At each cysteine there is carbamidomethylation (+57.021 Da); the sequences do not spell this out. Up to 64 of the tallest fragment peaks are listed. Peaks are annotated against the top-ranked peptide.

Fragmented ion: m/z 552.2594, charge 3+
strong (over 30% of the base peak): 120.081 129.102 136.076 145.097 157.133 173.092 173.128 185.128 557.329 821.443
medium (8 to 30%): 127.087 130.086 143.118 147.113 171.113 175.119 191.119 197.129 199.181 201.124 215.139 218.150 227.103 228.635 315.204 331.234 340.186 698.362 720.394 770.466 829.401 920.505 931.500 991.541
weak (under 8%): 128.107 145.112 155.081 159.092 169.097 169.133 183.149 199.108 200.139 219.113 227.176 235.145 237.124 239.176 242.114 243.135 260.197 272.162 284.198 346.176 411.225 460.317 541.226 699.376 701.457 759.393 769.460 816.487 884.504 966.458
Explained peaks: 175.119 y1, 698.362 y5, 829.401 y6, 966.458 y7, 173.092 b2, 155.081 b2-H2O, 242.114 b3-H2O, 145.097 a2, 120.081 imm. F
Proposed peptides:
1. ATSLNSDHMTFFQR: 90%
Mods: none
Molecular formula: C71H107N21O23S
Theoretical neutral mass: 1653.7569 Da
Precursor mass error: -0.3 ppm
Matched intensity: 24%
Cleavages seen: 5 of 13
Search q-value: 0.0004
From protein: glucuronosyltransferase (UGT1A1, A0A8V0Y9N8)
Measured neutral mass: 1653.756 Da
Order not fixed by the main ion series: A1-T2, S3-D7, T10-Q13

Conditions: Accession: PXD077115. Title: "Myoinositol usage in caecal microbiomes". This sample is of Gallus gallus origin. Sample details: material: enrichment culture cell pellet from caecal digesta; treatment: 13C-labelled myo-inositol, 1 mM; dose: 1 mM; time: 8 hour incubation; medium: anaerobic minimal medium, 39 °C. Proteins were cut into peptides with trypsin. For these measurements the instrument was Q Exactive HF and fragmentation was done by HCD.